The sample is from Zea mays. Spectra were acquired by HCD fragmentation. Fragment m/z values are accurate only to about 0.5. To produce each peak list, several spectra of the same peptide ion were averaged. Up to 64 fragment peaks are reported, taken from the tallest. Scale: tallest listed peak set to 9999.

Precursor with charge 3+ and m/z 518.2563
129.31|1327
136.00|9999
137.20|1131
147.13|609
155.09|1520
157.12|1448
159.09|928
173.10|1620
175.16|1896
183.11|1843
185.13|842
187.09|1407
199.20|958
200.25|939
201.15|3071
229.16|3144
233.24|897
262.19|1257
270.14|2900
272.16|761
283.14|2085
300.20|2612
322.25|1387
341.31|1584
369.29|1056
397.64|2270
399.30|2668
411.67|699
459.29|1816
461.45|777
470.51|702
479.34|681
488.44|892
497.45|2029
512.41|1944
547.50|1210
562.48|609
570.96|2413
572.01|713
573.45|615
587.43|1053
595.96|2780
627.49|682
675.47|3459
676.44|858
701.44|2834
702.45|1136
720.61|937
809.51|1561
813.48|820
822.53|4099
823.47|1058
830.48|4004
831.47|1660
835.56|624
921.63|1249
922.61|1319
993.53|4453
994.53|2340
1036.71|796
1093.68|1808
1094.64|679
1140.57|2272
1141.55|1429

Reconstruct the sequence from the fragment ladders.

Given a precursor m/z of 518.2563 and a charge of 3+, the neutral mass equals 1551.747 Da.

y series, reading in from the C-terminus, initial value water plus a proton (19.018):
y1 175.16: +156.14 = R
y2 322.25: +147.09 = F
y3 459.29: +137.04 = H
y4 587.43: +128.14 = K/Q
y5 701.44: +114.01 = N
y6 830.48: +129.04 = E
y7 993.53: +163.05 = Y
y8 1140.57: +147.04 = F
The gap from the last y ion to the whole peptide (MH+) is 412.18, which corresponds to unidentified residues

Reading from the N-terminal end, the b series starts at a proton (1.007):
b2 229.16: +228.15 = a mass that would fit D + L/I, or E + V, or M + P, or N + N
b3 300.20: +71.04 = A

Between the cleavages of b 300.20 and y 1140.57, by the precursor mass: 112.99 = L/I

Reading, N- to C-terminus: [228.15 Da]ALFYEN(K/Q)HFR (unresolved stretches are given as masses). L is written for L/I.

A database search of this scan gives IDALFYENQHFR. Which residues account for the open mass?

228.15: ID, 228.111 by calculation
Calculated mass 1551.747 Da; observed 1551.747 Da.

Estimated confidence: very strong, 99%
Interpreted peaks:
136.00  imm. Y
157.12  y1-H2O+
175.16  y1+
201.15  a2+
229.16  b2+
272.16  a3+
300.20  b3+
322.25  y2+
459.29  y3+
488.44  y7-H2O++
497.45  y7++
512.41  parent-H2O+++
570.96  y8++
587.43  y4+
627.49  y9++
701.44  y5+
702.45  y5+ isotope
720.61  y11++
830.48  y6+
831.47  y6+ isotope
993.53  y7+
994.53  y7+ isotope
1140.57  y8+
1141.55  y8+ isotope